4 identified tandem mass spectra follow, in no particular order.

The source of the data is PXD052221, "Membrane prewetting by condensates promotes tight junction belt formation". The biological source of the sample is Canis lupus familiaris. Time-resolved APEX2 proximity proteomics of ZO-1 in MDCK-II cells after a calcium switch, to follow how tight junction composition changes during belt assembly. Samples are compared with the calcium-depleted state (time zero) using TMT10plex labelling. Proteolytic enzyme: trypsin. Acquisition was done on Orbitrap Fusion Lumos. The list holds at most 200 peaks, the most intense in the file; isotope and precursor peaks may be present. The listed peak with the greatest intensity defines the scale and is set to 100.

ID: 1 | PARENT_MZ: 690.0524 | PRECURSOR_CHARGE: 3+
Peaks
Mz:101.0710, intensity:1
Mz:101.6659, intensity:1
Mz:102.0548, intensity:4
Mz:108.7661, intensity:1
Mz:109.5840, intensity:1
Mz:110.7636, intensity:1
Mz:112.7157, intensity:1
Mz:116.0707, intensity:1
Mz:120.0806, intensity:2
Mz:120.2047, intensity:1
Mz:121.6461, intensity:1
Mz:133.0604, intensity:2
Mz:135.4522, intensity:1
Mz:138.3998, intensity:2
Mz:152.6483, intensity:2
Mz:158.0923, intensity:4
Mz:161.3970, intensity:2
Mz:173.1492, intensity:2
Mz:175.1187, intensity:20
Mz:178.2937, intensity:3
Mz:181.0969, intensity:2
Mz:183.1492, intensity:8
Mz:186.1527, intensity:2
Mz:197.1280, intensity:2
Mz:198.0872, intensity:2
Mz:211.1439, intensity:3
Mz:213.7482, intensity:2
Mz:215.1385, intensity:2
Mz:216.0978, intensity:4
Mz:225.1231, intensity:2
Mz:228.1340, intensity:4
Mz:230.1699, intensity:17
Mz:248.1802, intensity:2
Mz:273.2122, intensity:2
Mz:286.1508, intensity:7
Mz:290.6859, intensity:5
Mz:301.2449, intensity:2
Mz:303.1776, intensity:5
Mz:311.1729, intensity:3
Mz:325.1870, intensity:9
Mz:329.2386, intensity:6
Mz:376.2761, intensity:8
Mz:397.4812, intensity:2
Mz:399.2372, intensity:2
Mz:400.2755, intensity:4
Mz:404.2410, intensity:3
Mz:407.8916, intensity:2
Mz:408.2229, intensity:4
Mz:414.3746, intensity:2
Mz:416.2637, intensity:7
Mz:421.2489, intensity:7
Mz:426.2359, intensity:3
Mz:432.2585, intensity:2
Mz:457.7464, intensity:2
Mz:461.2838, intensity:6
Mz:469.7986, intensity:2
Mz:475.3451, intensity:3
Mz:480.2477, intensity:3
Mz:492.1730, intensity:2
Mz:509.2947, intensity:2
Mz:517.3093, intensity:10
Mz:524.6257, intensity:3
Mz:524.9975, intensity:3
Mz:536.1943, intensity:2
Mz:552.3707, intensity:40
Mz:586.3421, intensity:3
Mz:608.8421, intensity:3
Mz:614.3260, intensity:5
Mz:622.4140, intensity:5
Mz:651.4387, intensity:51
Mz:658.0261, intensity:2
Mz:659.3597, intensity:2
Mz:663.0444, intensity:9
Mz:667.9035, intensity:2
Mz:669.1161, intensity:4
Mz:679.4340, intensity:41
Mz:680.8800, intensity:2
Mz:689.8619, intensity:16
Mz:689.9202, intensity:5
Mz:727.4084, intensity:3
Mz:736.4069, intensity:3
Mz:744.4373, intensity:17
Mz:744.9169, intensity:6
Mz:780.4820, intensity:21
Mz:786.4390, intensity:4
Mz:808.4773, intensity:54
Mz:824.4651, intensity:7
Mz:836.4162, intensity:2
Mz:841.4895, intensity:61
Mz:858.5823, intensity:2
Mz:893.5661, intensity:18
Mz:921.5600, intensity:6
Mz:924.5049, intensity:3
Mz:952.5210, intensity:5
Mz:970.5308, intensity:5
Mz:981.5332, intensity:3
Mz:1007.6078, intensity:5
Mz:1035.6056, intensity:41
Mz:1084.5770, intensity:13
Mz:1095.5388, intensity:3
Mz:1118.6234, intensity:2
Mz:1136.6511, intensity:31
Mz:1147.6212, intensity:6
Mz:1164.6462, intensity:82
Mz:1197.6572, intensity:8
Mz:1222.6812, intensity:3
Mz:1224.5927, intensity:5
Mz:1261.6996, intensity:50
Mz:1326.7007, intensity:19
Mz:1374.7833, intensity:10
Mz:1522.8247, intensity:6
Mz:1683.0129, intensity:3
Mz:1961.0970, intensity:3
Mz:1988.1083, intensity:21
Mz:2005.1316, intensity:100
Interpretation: [+229.1629]-VSMPVQLNEPLNTLQR
Confidence: 99%
Formula: C87[13C]4H155N24[15N]O27S | Explained intensity: 20% | Protein match: Oxysterol-binding protein (OSBPL7, A0A8P0NI87)
Peak assignments: 101.07 immonium Q; 102.05 immonium E; 158.09 y1-NH3; 175.12 y1; 230.17 whole tag; 286.15 y2-NH3; 301.24 a1; 303.18 y2; 329.24 b1; 399.24 y3-NH3; 421.25 y7 2+; 517.31 y4; 614.33 y5-NH3; 727.41 y6-NH3; 744.44 y6; 824.47 y7-NH3; 841.49 y7; 952.52 y8-H2O; 970.53 y8; 1084.58 y9; 1197.66 y10

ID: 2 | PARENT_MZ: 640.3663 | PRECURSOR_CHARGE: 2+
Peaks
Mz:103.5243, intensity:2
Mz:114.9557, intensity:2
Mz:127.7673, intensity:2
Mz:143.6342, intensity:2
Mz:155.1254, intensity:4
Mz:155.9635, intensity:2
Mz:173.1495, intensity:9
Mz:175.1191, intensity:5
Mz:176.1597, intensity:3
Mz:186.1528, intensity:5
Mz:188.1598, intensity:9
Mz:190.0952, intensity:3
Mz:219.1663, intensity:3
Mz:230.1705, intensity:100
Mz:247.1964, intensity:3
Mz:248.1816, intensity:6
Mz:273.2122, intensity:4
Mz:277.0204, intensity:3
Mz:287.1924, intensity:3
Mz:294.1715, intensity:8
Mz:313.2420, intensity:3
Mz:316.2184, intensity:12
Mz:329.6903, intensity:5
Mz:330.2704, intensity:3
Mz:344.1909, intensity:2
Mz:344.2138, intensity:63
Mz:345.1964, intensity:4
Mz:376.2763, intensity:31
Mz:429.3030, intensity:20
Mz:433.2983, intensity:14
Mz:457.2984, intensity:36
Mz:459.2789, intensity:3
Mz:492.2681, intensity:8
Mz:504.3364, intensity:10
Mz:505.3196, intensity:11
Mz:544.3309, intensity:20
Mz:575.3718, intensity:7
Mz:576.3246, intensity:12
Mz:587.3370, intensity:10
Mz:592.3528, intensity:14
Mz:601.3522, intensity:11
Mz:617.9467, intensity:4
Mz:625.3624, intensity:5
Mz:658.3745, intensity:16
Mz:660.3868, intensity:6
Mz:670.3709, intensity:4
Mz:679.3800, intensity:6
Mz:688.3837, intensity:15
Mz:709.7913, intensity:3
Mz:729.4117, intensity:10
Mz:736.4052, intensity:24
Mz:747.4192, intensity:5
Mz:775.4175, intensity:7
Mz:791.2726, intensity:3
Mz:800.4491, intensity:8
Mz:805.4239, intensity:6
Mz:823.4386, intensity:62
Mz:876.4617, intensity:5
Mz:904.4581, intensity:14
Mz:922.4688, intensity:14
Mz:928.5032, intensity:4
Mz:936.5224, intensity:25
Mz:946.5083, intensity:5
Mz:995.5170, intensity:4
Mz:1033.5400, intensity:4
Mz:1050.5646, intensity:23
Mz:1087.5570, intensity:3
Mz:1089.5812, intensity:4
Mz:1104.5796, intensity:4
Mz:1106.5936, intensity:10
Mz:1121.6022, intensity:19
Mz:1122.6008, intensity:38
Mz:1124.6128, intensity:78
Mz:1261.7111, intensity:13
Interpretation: [+229.1629]-NISGSSEK[+229.1629]
Confidence: 99%
Formula: C48[13C]8H96N12[15N]2O19 | Explained intensity: 53%
Peak assignments: 230.17 whole tag; 316.22 a1; 344.21 b1; 376.28 y1; 429.30 a2; 457.30 b2; 505.32 y2; 544.33 b3; 592.35 y3; 601.35 b4; 660.39 a5; 670.37 b5-H2O; 679.38 y4; 688.38 b5; 736.41 y5; 747.42 a6; 775.42 b6; 805.42 y6-H2O; 823.44 y6; 876.46 a7; 904.46 b7; 936.52 y7

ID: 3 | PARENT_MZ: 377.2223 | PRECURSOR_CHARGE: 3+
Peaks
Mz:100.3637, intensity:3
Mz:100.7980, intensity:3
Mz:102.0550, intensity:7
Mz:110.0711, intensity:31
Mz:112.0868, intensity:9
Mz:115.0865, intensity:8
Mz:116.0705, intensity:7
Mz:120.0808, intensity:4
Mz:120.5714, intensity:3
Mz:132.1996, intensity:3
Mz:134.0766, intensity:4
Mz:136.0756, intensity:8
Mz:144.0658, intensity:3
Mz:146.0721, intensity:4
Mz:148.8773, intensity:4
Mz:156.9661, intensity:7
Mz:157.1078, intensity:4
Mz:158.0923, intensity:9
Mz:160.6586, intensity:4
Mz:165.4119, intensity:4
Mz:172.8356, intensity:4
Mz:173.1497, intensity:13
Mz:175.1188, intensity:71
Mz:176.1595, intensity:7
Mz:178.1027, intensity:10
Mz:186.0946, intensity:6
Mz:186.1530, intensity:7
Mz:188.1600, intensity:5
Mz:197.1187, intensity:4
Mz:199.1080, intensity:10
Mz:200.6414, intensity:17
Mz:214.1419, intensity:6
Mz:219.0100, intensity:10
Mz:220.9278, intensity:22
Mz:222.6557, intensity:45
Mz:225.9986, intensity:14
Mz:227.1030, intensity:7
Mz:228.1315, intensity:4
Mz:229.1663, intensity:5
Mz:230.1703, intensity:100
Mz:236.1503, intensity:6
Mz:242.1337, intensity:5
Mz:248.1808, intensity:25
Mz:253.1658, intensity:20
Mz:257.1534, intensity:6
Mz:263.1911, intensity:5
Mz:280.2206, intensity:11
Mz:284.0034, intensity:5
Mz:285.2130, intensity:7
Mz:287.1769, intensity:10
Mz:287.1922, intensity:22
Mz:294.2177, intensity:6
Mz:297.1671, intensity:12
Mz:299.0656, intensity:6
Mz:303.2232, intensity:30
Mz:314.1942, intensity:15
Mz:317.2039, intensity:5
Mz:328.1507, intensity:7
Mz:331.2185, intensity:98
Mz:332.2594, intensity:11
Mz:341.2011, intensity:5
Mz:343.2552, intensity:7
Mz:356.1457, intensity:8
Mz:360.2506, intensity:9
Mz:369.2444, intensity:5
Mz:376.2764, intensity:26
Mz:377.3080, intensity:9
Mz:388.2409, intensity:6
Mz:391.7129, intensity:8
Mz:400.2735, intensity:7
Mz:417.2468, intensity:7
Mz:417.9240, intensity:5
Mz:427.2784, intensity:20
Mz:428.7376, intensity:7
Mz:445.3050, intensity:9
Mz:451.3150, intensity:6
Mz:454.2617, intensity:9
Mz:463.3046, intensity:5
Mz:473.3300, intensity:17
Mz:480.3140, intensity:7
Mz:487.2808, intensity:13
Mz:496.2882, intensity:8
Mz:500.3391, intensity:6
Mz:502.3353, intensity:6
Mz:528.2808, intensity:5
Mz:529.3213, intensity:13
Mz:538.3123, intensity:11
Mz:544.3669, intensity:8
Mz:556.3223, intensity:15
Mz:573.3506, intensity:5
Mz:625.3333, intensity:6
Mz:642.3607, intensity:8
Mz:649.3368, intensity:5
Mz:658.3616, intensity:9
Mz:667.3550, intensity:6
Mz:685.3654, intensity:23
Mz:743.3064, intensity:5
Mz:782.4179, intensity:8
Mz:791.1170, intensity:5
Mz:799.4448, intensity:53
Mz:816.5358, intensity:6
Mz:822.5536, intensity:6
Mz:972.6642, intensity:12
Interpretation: [+229.1629]-TPEELRR
Confidence: 95%
Formula: C45[13C]4H85N14[15N]O15 | Explained intensity: 47%
Peak assignments: 102.06 immonium E; 112.09 immonium R-NH3; 157.11 y1-H2O; 158.09 y1-NH3; 175.12 y1; 214.14 y3-NH3 2+; 222.66 y3 2+; 230.17 whole tag; 287.18 y4 2+; 303.22 a1; 314.19 y2-NH3; 331.22 b1; 356.15 internal PEE; 391.71 y6-NH3 2+; 400.27 a2; 427.28 y3-NH3; 528.28 internal EELR; 529.32 a3; 556.32 y4-NH3; 573.35 y4; 625.33 internal PEELR; 685.37 y5-NH3; 782.42 y6-NH3; 799.44 b5

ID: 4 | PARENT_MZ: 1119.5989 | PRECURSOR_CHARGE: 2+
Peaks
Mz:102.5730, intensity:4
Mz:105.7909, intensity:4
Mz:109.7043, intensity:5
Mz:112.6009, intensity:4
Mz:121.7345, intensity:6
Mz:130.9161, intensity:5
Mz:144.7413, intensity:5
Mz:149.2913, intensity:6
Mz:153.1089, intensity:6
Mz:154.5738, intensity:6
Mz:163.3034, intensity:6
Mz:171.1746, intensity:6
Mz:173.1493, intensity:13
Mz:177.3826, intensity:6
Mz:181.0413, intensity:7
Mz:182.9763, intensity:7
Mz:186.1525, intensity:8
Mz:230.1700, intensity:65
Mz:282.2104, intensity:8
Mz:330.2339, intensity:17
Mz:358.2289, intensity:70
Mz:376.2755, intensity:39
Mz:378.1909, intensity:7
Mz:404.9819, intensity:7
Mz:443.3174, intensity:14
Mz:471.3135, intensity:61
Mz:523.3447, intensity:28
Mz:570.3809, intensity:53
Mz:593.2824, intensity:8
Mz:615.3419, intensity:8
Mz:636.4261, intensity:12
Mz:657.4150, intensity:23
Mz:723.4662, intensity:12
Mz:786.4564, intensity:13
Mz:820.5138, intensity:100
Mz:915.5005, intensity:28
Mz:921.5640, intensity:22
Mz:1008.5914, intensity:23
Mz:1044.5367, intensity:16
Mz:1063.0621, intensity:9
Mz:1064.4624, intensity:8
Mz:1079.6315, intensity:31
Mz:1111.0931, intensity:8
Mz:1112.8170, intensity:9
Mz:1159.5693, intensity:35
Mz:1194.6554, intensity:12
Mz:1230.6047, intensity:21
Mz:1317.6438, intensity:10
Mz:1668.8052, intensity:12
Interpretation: [+229.1629]-QLVSEEEDASTPSLFK[+229.1629]
Confidence: 99%
Formula: C93[13C]8H162N20[15N]2O34 | Explained intensity: 81% | Protein match: Conserved oligomeric Golgi complex subunit 1 (COG1, A0A8C0Q4A8)
Peak assignments: 230.17 whole tag; 330.23 a1; 358.23 b1; 376.28 y1; 443.32 a2; 471.31 b2; 523.34 y2; 570.38 b3; 636.43 y3; 657.42 b4; 723.47 y4; 786.46 b5; 820.51 y5; 915.50 b6; 921.56 y6; 1008.59 y7; 1044.54 b7; 1079.63 y8; 1111.09 prec-NH3 2+; 1159.57 b8; 1194.66 y9; 1230.60 b9; 1317.64 b10; 1668.81 y13